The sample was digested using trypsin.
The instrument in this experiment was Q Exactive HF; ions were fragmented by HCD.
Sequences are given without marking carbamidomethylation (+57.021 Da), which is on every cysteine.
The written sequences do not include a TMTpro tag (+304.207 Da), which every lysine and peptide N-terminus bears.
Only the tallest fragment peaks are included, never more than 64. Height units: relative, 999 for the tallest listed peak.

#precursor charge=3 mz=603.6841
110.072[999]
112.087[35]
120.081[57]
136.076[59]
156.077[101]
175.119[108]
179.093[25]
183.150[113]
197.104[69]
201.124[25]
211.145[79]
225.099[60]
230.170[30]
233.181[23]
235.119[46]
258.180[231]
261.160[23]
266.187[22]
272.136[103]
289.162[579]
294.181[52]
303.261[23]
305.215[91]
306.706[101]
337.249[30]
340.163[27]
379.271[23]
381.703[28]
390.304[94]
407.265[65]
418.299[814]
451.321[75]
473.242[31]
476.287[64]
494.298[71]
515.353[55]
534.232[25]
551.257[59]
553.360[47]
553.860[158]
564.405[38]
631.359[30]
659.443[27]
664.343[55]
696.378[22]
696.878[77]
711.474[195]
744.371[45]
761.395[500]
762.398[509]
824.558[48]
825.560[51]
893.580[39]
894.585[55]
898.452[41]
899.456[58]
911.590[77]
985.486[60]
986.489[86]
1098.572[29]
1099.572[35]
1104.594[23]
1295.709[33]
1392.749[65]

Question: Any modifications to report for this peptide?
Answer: No modifications to list.

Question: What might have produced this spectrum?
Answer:
  LPPVLSHPIFDNR 99%

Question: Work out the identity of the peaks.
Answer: 110.072 is imm(H), 418.299 is b1, 289.162 is y2, 761.395 is y6, 711.474 is b4, 183.150 is internal PI-CO, 175.119 is y1, 272.136 is y2-NH3, 390.304 is a1, 305.215 is tag ion, 211.145 is internal PI, 911.590 is b6, 494.298 is internal PPVLS, 197.104 is internal SH-CO, 407.265 is internal PPVL, 985.486 is y8, 225.099 is internal SH, 551.257 is y4, 120.081 is imm(F), 664.343 is y5, 515.353 is b2, 294.181 is internal PPV, 825.560 is b5 isotope, 824.558 is b5, 235.119 is internal HP, 744.371 is y6-NH3, 898.452 is y7, 893.580 is b6-H2O, 112.087 is imm(R-NH3), 1099.572 is y9 isotope, 473.242 is internal PIFD, 631.359 is internal PPVLSH, 1098.572 is y9, 534.232 is y4-NH3, 201.124 is internal LS, 261.160 is internal IF, 696.378 is y12++

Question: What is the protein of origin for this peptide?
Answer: Transcription factor p65 (RELA, Q04206), residues 175 to 187.

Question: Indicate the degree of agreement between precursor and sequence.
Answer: The deviation from the calculated m/z of 603.6829 is +1.9 ppm.

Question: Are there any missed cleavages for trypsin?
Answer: No missed cleavages.

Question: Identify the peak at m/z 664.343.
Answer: m/z 664.343: y5, the last 5 residues (IFDNR), charge 1+.